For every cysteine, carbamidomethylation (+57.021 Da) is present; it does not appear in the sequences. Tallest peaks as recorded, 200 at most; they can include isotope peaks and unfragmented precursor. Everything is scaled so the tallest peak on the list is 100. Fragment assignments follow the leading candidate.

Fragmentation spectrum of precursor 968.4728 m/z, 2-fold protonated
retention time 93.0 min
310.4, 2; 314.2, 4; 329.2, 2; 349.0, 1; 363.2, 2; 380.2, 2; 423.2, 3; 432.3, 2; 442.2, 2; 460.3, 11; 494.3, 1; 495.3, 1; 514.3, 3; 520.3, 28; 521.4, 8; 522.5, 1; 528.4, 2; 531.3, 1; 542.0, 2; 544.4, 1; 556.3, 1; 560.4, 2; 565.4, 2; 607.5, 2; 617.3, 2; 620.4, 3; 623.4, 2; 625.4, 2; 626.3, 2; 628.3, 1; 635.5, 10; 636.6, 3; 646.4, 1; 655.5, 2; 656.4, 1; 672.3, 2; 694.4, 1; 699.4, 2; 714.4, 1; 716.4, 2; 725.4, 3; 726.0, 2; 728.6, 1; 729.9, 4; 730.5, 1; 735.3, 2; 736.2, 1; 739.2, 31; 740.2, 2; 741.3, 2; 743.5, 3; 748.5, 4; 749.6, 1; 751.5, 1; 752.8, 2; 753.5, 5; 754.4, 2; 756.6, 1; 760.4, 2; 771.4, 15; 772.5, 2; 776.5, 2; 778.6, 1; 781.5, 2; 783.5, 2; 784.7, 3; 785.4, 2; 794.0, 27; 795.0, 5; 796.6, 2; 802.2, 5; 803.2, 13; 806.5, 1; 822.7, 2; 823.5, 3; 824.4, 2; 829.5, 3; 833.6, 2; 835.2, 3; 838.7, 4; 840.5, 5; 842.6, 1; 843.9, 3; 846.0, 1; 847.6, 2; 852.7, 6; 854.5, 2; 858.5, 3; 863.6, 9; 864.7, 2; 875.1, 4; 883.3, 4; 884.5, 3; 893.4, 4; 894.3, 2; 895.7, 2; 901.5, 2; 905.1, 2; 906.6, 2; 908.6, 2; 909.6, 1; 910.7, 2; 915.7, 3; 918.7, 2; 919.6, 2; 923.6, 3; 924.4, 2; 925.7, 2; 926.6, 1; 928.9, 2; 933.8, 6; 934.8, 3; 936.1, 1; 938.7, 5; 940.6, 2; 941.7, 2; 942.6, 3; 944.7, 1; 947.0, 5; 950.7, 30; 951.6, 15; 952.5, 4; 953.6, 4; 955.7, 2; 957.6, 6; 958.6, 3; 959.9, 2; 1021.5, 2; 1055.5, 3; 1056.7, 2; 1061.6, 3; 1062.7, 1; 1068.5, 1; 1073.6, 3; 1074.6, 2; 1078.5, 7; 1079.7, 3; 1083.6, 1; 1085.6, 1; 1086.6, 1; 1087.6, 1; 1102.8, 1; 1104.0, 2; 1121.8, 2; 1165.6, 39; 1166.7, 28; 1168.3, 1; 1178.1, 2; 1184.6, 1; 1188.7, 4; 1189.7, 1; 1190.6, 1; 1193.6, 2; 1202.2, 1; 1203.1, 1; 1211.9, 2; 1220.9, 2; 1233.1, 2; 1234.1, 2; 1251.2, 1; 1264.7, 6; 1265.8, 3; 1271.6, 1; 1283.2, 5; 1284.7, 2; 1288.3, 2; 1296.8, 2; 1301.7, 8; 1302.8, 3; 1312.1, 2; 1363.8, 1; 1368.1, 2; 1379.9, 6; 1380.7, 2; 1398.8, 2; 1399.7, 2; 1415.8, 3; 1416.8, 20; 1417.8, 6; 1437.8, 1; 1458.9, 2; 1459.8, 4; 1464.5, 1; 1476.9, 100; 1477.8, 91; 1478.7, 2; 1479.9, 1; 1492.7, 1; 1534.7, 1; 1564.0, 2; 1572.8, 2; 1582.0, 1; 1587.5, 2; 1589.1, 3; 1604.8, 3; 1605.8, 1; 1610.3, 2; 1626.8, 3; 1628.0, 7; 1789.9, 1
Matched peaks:
y2: 310.4
b3-H2O: 314.2
y3: 423.2
a4: 432.3
b4-H2O: 442.2
b4: 460.3
y4: 520.3
y4 13C: 521.4
y5: 635.5
y5 13C: 636.6
b6-NH3: 655.5
y13^2: 739.2
a7: 743.5
y6: 748.5
y6 13C: 749.6
b7-H2O: 753.5
b7: 771.4
b7 13C: 772.5
y14-H2O^2: 794.0
y14^2: 803.2
b8-H2O: 840.5
b8: 858.5
y7: 863.6
y7 13C: 864.7
y8: 950.7
y8 13C: 951.6
b10-H2O: 1055.5
b10-H2O 13C: 1056.7
y9-NH3: 1061.6
y9-NH3 13C: 1062.7
b10: 1073.6
y9: 1078.5
y9 13C: 1079.7
y10: 1165.6
y10 13C: 1166.7
b11: 1188.7
b11 13C: 1189.7
y11: 1264.7
y11 13C: 1265.8
b12-NH3: 1284.7
b12: 1301.7
b12 13C: 1302.8
b13-H2O: 1398.8
b13: 1416.8
b13 13C: 1417.8
y13-NH3: 1459.8
y13: 1476.9
y13 13C: 1477.8
y14: 1604.8
y14 13C: 1605.8
b15: 1626.8
Best candidate: MTVQPDVSQSDIDPLYK (0.99)
Mods: none
Chemical formula: C84H134N20O30S
Calculated mass: 1934.9295 Da
Mass error: +0.8 ppm
Intensity explained: 65%
Bonds covered: 12 of 16
Source protein: Uncharacterized protein (NWMN_2063, A0A0H3KE83)
Residues: 135-151
Organism: Staphylococcus aureus
Observed mass: 1934.931 Da
Order taken from the database: M1-V3, P5-D6, Y16-K17

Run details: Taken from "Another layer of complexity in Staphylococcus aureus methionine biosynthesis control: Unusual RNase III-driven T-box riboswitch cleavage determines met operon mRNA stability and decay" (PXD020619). Biological source: Staphylococcus aureus subsp. aureus str. Newman. Protease used: trypsin. Which fragmentation method? CID. Expect fragment mass errors of up to 0.5 m/z.